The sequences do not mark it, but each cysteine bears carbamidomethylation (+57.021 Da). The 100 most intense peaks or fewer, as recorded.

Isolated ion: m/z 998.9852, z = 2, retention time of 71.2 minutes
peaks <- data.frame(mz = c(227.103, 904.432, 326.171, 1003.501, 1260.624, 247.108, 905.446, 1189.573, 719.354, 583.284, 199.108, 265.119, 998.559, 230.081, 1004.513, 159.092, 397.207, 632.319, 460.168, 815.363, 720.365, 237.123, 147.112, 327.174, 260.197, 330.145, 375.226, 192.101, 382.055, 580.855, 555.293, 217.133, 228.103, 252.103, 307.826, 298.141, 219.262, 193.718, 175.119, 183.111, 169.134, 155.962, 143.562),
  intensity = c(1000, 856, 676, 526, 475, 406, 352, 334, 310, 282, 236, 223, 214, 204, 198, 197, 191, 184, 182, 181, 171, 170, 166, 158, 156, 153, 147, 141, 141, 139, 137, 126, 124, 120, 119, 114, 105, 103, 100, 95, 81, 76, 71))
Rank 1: YTFPEVAWVGQSEQDLK
Estimated confidence: firm, 99%
Calculated monoisotopic mass: 1995.9578 Da
Mass error: -1.0 ppm
Bonds covered: 10 of 16
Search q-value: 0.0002
From protein: Dihydrolipoyl dehydrogenase (MMYC01_204952, A0A175W4E2)
Protein positions: 383-399
Taxon: Madurella mycetomatis
Precursor neutral mass: 1995.956 Da
Termini: one end was not made by the enzyme
Order not shown by the fragments: Y1-T2, F3-V6, G10-Q11, E13-Q14
Peak identities: 147.112 -> y1+; 159.092 -> immonium W; 199.108 -> int(PE-CO); 227.103 -> int(PE); 237.123 -> a2+; 247.108 -> b2-H2O+; 260.197 -> y2+; 265.119 -> b2+; 326.171 -> int(PEV); 327.174 -> int(PEV) iso1; 375.226 -> y3+; 397.207 -> int(PEVA); 460.168 -> int(SEQD); 583.284 -> int(PEVAW); 632.319 -> y5+; 719.354 -> y6+; 904.432 -> y8+; 1003.501 -> y9+; 1004.513 -> y9+ iso1; 1189.573 -> y10+; 1260.624 -> y11+

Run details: Taxon: Madurella mycetomatis. Conditions of this sample: strain: MM55; material: mycelia; treatment: iron limitation; time: 7 days; medium: iron-deplete yeast nitrogen base with glucose and glutamine, pH 6.5; extract: SDS lysate, FASP tryptic digest. Proteolytic enzyme: trypsin. The instrument was Q Exactive, and the fragmentation method was HCD.